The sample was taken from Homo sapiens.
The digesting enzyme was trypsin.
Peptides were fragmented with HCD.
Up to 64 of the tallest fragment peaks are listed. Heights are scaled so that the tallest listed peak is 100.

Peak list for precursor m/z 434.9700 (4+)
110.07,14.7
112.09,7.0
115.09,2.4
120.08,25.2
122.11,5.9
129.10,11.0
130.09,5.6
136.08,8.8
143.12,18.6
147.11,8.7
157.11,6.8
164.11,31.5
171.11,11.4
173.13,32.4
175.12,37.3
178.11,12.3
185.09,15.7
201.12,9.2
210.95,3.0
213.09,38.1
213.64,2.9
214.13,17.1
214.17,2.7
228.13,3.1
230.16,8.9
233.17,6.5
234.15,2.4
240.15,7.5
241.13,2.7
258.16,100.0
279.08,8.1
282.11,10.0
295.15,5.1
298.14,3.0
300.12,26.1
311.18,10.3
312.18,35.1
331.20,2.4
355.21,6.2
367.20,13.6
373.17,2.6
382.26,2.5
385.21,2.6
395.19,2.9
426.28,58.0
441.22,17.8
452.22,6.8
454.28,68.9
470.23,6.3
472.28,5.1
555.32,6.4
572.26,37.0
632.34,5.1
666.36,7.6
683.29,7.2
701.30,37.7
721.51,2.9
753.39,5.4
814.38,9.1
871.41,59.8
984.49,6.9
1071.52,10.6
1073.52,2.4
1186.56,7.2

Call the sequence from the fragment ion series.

At charge 4+, a precursor m/z of 434.9700 gives a neutral mass of 1735.851 Da.

Start at 19.018 (water plus a proton) and follow the y series from the C-terminus:
y1 175.12: +156.10 = R
y2 312.18: +137.06 = H
y3 441.22: +129.04 = E
y4 572.26: +131.04 = M
y5 701.30: +129.04 = E
y6 814.38: +113.08 = L/I
y7 871.41: +57.03 = G
y8 984.49: +113.08 = L/I
y9 1071.52: +87.03 = S
y10 1186.56: +115.04 = D
Gap from the last y ion to MH+: 550.30 = an unresolved gap

Reading the b ions from the N-terminus, with a proton (1.007) as the start:
b2 258.16: +257.15 = a gap that could be E + K, or R + T
b3 355.21: +97.05 = P
b4 454.28: +99.07 = V
b6 666.36: +212.08 = a gap that could be D + P
b7 753.39: +87.03 = S

Between the cleavages of b 454.28 and y 1186.56, by the precursor mass: 97.03 = P

Together the steps give {257.15}PVPDSLGLEMEHR, with each open stretch written as its mass. Each L may be isoleucine.

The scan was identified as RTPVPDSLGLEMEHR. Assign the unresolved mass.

257.15 = RT (calculated 257.149)
Its calculated mass is 1735.868 Da, and the precursor gives 1735.851.

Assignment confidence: 90%
Peak assignments: 110.07 (imm(H)) | 112.09 (imm(R-NH3)) | 143.12 (LG-CO internal) | 157.11 (y1-H2O) | 171.11 (LG internal) | 173.13 (SL-CO internal) | 175.12 (y1) | 178.11 (b3²⁺) | 185.09 (PD-CO internal) | 201.12 (SL internal) | 213.09 (PD internal) | 230.16 (a2) | 240.15 (b2-H2O) | 241.13 (b2-NH3) | 258.16 (b2) | 282.11 (PDS-H2O internal) | 295.15 (y2-NH3) | 300.12 (PDS internal) | 312.18 (y2) | 355.21 (b3) | 373.17 (DSLG internal) | 426.28 (a4) | 441.22 (y3) | 454.28 (b4) | 470.23 (PDSLG internal) | 572.26 (y4) | 666.36 (b6) | 683.29 (y5-H2O) | 701.30 (y5) | 753.39 (b7) | 814.38 (y6) | 871.41 (y7) | 984.49 (y8) | 1071.52 (y9) | 1186.56 (y10)